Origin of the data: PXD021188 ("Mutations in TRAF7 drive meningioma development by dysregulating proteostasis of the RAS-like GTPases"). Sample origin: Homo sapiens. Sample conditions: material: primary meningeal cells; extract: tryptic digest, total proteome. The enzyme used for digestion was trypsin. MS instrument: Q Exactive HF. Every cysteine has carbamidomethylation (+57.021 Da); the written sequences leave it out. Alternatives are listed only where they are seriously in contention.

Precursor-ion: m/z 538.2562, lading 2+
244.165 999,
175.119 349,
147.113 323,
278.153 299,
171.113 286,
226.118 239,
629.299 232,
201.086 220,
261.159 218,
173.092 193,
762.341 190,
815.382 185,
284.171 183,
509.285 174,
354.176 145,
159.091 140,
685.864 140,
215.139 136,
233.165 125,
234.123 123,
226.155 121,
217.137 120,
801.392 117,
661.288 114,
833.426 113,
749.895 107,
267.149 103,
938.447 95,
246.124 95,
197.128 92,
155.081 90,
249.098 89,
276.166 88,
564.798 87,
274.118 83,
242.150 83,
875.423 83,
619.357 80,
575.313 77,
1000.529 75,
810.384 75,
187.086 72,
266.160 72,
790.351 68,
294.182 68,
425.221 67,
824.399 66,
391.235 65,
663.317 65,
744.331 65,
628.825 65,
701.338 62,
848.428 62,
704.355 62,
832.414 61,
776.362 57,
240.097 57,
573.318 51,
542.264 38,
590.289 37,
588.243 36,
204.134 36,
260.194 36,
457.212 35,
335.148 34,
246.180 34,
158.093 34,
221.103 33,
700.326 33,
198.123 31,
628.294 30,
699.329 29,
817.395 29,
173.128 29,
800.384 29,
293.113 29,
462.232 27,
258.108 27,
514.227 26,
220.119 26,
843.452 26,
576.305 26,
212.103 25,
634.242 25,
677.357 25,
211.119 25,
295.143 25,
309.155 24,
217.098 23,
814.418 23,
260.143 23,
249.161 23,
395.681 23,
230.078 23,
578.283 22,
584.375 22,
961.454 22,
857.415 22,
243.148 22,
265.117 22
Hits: {"AEITFDDHK": "confident"}
Chemical formula: C47H70N12O17; Monoisotopic mass: 1074.4982 Da; Error: -0.3 ppm; Cleavages seen: 6 of 8; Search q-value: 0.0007; From protein: Filamin-B (FLNB, O75369); Location: 2236-2244; Taxon: Homo sapiens
Matched peaks: 147.113 [y1]; 201.086 [b2]; 173.092 [a2]; 762.341 [y6]; 284.171 [y2]; 661.288 [y5]; 875.423 [y7]; 266.160 [y2-H2O]; 744.331 [y6-H2O]; 514.227 [y4]; 857.415 [y7-H2O]